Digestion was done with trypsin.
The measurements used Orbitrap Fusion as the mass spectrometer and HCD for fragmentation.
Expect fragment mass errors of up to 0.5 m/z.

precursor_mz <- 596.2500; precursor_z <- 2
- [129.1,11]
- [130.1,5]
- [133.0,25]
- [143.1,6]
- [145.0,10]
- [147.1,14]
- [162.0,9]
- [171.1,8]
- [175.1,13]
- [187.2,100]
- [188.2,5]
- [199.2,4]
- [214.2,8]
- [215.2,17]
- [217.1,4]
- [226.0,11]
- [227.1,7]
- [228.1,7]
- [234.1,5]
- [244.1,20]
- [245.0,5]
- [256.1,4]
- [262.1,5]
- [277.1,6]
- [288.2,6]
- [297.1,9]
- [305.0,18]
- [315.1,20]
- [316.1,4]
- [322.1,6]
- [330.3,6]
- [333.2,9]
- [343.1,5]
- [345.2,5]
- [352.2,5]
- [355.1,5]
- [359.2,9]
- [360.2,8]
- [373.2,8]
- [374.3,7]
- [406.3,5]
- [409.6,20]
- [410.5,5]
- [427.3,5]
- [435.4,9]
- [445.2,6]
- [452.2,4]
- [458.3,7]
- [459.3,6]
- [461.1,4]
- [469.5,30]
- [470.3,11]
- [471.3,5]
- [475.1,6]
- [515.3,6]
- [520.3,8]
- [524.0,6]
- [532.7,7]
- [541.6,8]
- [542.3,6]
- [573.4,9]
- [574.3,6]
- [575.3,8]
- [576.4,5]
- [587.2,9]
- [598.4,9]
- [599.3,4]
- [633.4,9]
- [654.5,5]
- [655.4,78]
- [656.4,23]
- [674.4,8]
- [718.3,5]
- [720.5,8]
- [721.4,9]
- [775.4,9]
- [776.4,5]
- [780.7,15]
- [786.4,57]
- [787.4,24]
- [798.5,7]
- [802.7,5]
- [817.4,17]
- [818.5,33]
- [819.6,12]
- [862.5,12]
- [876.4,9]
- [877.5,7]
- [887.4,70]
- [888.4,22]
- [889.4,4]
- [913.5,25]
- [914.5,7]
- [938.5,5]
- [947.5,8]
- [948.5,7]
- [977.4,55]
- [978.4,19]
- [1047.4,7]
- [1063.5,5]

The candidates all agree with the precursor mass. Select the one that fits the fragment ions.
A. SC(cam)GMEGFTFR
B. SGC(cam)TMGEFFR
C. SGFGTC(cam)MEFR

Final answer: B, SGC(cam)TMGEFFR.

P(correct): 99%
Marked peaks: y1 (175.1); y2 (322.1); y4 (598.4); y5 (655.4); y6 (786.4); y7 (887.4); y8 (1047.4); b2 (145.0); b3 (305.0); b4 (406.3); y3-NH3 (452.2); a3 (277.1); prec-H2O 2+ (587.2); y4 isotope (599.3); y5 isotope (656.4); y6 isotope (787.4); y7 isotope (888.4)